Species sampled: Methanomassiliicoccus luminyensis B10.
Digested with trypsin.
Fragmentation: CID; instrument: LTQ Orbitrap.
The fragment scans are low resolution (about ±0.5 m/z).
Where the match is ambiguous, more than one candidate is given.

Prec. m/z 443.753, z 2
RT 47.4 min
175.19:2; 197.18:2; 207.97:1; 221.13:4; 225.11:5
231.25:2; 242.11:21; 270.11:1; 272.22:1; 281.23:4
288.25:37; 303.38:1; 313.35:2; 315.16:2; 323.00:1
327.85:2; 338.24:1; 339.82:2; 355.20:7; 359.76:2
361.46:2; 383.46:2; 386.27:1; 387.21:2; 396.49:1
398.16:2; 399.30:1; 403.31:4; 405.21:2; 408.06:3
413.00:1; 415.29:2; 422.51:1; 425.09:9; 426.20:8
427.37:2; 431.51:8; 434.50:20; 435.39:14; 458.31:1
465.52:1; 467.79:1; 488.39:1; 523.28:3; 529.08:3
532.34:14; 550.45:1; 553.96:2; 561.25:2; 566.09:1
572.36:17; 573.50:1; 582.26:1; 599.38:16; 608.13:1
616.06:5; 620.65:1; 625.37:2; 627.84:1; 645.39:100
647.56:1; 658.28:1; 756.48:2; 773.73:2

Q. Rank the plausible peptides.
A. LQLEDLR, high

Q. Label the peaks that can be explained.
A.
225.11,b2-NH3
242.11,b2
288.25,y2
355.20,b3
387.21,y6++
403.31,y3
434.50,prec-H2O++
532.34,y4
599.38,b5
645.39,y5

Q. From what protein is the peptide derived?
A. DNA-directed RNA polymerase subunit beta (MMINT_19620, R9T8I7, Methanomassiliicoccus intestinalis), residues 1193 to 1199 (other genes whose proteins hold it: 1).